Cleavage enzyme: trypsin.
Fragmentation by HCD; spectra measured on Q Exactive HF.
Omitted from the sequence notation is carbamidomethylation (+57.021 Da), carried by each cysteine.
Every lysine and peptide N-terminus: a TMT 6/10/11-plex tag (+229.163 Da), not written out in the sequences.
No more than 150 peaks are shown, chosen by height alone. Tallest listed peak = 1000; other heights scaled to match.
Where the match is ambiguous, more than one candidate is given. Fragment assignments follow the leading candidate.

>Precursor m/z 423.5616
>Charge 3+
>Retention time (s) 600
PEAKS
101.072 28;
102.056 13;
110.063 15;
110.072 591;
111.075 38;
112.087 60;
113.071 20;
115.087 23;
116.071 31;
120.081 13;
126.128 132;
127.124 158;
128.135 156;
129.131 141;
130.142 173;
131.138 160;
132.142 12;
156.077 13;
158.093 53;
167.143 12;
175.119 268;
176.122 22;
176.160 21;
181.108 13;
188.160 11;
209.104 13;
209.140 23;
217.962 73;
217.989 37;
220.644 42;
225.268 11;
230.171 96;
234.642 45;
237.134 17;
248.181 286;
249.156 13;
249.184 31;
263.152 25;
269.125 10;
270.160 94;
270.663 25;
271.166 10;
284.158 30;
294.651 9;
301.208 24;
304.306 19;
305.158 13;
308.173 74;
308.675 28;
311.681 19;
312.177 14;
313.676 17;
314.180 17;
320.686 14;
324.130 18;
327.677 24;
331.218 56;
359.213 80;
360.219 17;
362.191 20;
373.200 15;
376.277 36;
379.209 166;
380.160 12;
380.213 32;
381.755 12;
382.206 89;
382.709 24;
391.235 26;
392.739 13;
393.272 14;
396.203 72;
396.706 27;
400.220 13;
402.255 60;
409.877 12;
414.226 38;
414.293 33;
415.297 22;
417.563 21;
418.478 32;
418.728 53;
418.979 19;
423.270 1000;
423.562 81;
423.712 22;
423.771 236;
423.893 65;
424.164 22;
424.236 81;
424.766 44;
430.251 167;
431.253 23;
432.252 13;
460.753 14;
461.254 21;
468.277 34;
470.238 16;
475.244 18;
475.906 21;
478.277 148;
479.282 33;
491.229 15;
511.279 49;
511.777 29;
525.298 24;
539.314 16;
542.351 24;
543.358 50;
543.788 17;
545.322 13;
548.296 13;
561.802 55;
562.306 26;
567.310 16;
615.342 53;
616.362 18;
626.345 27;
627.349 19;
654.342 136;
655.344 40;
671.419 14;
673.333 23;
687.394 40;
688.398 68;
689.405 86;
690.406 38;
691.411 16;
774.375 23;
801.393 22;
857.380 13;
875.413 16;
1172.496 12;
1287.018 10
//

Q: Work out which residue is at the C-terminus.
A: It is arginine (R).

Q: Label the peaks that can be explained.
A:
y1 +R	175.12
y3 +GF	379.21
y4 +V	478.28
y5 +H	615.34
y5++	308.17
y7 +GE	801.39
b1 +T	331.22
b2 +H	468.28
b2++	234.64
b3 +G	525.30
b3++	263.15
b4 +E	654.34
b4++	327.68
b5++ +H	396.20
y1-NH3	158.09
y2-NH3	305.16
y4-NH3	461.25
a4	626.35
precursor+++	423.56
internal HV-CO	209.14
internal HV	237.13
internal HGE	324.13
E immonium	102.06
H immonium	110.07
R-NH3 immonium	112.09
F immonium	120.08
whole tag	230.17
tag reporter	126.13
tag reporter	127.12
tag reporter	128.14
tag reporter	129.13
tag reporter	130.14
tag reporter	131.14
H immonium iso1	111.08
tag reporter iso1	132.14
y1 iso1	176.12
y5++ iso1	308.68
y3 iso1	380.21
b5++ iso1	396.71
precursor+++ iso1	423.89
y4 iso1	479.28
a4 iso1	627.35
b4 iso1	655.34

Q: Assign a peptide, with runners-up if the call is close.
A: {"THGEHVGFR": "99%"}

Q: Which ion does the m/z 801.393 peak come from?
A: The peak at m/z 801.393 is the ion y7, which here means the last 7 residues (GEHVGFR), charge 1+.

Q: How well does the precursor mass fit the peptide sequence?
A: A theoretical m/z of 423.5614 puts the error at +0.4 ppm.